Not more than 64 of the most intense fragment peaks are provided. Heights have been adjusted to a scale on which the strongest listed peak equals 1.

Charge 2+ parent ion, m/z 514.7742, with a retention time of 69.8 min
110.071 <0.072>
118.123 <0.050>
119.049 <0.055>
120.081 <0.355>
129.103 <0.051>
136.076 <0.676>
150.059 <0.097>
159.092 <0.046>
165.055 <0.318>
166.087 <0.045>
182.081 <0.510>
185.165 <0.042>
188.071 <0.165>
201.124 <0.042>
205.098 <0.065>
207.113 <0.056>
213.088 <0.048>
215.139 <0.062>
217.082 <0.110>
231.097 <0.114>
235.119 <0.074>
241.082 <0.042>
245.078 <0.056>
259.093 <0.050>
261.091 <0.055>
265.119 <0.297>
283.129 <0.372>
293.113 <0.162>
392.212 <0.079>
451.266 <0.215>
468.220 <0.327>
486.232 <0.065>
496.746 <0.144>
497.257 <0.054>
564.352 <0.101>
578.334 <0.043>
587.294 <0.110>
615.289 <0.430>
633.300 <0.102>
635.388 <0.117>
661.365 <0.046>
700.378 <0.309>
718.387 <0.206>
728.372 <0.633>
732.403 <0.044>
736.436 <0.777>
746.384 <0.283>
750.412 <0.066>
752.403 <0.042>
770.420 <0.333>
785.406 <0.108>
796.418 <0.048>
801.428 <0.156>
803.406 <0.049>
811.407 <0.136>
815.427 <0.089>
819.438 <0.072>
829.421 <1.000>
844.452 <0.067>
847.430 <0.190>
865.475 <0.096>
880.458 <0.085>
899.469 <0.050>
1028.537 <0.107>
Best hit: YETAILRY, probability 0.99
Theoretical neutral mass: 1027.5338 Da
Precursor mass error: +0.0 ppm
Explained intensity: 28%
Bonds covered: 6 of 7
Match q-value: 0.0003
From protein: Tetratricopeptide repeat protein 12 (TTC12, Q9H892)
Taxon: Homo sapiens
Measured neutral mass: 1027.534 Da
Annotated peaks: 136.076: Imm-Y | 182.081: y1 | 265.119: a2 | 293.113: b2 | 451.266: y3 | 564.352: y4 | 635.388: y5 | 736.436: y6 | 865.475: y7 | 1028.537: precursor
Likely interfering peptide: EEARFLTY, 2+, precursor 514.76. Ions: 259.093: b2 | 283.129: y2 | 486.232: b4 | 633.300: b5 | 746.384: b6 | 770.420: y6 | 847.430: b7 | 899.469: y7

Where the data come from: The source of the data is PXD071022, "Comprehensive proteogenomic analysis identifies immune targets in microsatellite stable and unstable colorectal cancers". The specimen is from Homo sapiens. Experimental condition: material: primary tumor tissue (large intestine); clinical group: colorectal adenocarcinoma; extract: HLA class I peptides (W6/32 immunoprecipitation). The peptides were measured without protease digestion. Instrument = Orbitrap Ascend.